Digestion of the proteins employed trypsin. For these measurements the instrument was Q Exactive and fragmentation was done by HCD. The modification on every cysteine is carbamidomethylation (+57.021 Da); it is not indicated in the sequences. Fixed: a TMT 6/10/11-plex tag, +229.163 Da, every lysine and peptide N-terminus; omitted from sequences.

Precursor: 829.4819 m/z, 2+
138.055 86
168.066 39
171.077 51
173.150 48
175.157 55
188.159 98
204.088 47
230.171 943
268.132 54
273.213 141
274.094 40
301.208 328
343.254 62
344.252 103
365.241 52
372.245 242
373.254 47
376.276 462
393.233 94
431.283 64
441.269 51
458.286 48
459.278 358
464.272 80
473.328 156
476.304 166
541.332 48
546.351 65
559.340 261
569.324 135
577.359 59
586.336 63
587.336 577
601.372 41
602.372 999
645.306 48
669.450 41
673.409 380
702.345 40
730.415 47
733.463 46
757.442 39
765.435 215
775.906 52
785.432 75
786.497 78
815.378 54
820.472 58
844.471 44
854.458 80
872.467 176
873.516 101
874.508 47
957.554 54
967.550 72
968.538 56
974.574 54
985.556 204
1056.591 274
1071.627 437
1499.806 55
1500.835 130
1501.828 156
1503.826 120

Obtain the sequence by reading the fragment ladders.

Taking the precursor at m/z 829.4819 with its charge of 2+, we get a neutral mass of 1656.949 Da.

Here is the y series, read from the C-terminus and starting from water plus a proton (19.018):
y1 376.276: +357.258 = K(+229.16)
y3 602.372: +226.096 = a gap that could be E + P
y4 673.409: +71.037 = A
y5 786.497: +113.088 = L/I
y7 974.574: +188.077 = a gap that could be G + M, or S + T
y8 1071.627: +97.053 = P
MH+ - last y ion: 586.33 = residues left unassigned

b series, read from the N-terminus, starting from a proton (1.007):
b1 301.208: +300.201 = A with the terminal +229.16
b2 372.245: +71.037 = A
b3 459.278: +87.033 = S
b4 587.336: +128.058 = Q
b6 785.432: +198.096 = a gap that could be P + T
b7 872.467: +87.035 = S
b8 985.556: +113.089 = L/I
b9 1056.591: +71.035 = A
Subtract the last b ion from the whole peptide (MH+, less water): 583.35 = residues left unassigned

b 785.432 plus y 974.574 differs from the neutral mass plus two protons by 101.04 = T

From these steps alone: AASQPTSLA{226.096}K. L stands for leucine or isoleucine, which have the same mass.

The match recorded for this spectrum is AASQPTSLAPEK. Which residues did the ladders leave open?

226.096 = PE (calculated 226.095)
Calculated mass 1656.945 Da; observed 1656.949 Da.

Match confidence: 99%
Ions assigned: 230.171 [cleaved tag], 273.213 [a1], 301.208 [b1], 344.252 [a2], 372.245 [b2], 376.276 [y1], 431.283 [a3], 441.269 [b3-H2O], 459.278 [b3], 559.340 [a4], 569.324 [b4-H2O], 587.336 [b4], 602.372 [y3], 673.409 [y4], 757.442 [a6], 785.432 [b6], 786.497 [y5], 820.472 [parent-H2O²⁺], 844.471 [a7], 854.458 [b7-H2O], 872.467 [b7], 957.554 [y7-NH3], 967.550 [b8-H2O], 974.574 [y7], 985.556 [b8], 1056.591 [b9], 1071.627 [y8]